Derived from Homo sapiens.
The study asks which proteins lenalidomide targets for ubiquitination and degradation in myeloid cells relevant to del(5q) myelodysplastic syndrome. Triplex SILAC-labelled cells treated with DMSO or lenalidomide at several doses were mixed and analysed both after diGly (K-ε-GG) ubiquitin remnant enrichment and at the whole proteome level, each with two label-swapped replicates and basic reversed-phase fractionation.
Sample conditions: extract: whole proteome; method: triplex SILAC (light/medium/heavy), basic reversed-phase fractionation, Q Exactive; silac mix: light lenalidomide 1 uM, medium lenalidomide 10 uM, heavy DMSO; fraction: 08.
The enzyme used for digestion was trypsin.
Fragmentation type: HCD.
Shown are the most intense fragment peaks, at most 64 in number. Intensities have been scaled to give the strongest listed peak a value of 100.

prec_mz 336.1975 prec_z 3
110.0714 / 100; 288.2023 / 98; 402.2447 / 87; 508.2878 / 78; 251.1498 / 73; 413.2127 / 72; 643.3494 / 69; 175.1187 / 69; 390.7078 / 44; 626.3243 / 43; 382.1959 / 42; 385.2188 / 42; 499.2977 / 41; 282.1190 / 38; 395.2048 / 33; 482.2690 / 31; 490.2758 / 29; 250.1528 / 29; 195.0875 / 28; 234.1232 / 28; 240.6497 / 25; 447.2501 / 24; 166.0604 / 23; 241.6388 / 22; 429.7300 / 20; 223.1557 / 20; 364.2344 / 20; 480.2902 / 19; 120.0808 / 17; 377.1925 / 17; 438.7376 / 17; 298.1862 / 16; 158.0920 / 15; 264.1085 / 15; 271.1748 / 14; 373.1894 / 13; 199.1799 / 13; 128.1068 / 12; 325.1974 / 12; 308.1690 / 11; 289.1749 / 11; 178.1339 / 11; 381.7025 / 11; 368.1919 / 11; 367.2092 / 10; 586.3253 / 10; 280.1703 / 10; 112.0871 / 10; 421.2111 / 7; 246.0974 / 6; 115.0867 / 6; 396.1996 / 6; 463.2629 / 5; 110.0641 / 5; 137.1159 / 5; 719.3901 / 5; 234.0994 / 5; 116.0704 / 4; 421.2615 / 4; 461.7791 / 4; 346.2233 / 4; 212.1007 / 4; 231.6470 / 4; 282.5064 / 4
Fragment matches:
175.1187 y1
288.2023 y2
402.2447 y3
499.2977 y4
250.1528 y4 2+
586.3253 y5
643.3494 y6
390.7078 y7 2+
447.2501 y8 2+
364.2344 b3
508.2878 b5
158.0920 y1-NH3
271.1748 y2-NH3
385.2188 y3-NH3
482.2690 y4-NH3
241.6388 y4-NH3 2+
626.3243 y6-NH3
381.7025 y7-H2O 2+
382.1959 y7-NH3 2+
438.7376 y8-NH3 2+
346.2233 b3-H2O
490.2758 b5-H2O
199.1799 a2
480.2902 a5
195.0875 int. HG
212.1007 int. PN
223.1557 int. LH-CO
251.1498 int. LH
264.1085 int. HGS-H2O
282.1190 int. HGS
308.1690 int. LHG
395.2048 int. LHGS
110.0714 imm. H
112.0871 imm. R-NH3
ID: LLHGSPNLR
Probability correct: 99%
Alternatives: none close
Mods: none
Monoisotopic mass: 1005.5720 Da
Precursor mass error: -1.3 ppm
Precursor neutral mass: 1005.571 Da